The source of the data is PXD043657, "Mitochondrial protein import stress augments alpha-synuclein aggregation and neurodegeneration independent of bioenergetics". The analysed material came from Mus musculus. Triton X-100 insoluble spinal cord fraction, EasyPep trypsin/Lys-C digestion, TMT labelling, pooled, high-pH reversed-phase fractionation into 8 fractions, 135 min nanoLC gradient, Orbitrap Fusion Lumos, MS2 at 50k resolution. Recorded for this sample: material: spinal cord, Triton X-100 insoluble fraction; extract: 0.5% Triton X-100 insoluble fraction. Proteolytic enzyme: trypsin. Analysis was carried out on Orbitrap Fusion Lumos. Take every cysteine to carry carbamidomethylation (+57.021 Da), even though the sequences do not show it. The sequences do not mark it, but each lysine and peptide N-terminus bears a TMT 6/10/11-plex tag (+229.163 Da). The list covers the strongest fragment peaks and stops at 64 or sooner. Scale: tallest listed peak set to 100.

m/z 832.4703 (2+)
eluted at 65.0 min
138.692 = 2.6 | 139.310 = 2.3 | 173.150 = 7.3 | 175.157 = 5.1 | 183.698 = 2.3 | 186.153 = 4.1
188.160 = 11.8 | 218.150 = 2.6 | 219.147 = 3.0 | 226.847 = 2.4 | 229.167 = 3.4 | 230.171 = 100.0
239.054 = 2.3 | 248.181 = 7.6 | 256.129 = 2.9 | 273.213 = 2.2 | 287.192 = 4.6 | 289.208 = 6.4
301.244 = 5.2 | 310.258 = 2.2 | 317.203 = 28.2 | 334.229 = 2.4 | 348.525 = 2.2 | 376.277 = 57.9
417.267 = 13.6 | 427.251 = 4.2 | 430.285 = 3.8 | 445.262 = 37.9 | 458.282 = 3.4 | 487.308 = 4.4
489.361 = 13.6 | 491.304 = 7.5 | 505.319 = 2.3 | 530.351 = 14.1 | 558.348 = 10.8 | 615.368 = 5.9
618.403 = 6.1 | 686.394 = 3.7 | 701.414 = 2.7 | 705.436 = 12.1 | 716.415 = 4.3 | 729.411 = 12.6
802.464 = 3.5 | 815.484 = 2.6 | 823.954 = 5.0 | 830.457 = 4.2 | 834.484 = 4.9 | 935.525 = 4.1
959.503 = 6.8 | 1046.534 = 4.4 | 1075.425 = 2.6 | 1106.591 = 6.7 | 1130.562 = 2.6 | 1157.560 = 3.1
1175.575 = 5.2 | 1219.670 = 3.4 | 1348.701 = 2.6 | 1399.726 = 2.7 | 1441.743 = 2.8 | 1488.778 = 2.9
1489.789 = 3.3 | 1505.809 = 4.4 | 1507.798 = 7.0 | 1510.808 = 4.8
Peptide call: SQIGNTESELK, probability 99%
PTMs: only the fixed ones | Calculated monoisotopic mass: 1662.9194 Da | Precursor mass error: +4.0 ppm | Intensity explained: 72% | Bonds covered: 10 of 10 | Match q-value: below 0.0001 | Protein: Ganglioside-induced differentiation-associated protein 1 (Gdap1, O88741) | Organism: Mus musculus | Neutral mass: 1662.926 Da
Interpreted peaks: cleaved tag at 230.171, y1 at 376.277, b2 at 445.262, b1 at 317.203, a3 at 530.351, a2 at 417.267, y2 at 489.361, b5 at 729.411, y4 at 705.436, b3 at 558.348, b7 at 959.503, y8 at 1106.591, a1 at 289.208, y3 at 618.403, b4 at 615.368, b9 at 1175.575, p-17^2+ at 823.954, y5 at 834.484, b8 at 1046.534, b6 at 830.457, b2-18 at 427.251, y6 at 935.525, a6 at 802.464, y9 at 1219.670, b9-18 at 1157.560, a5 at 701.414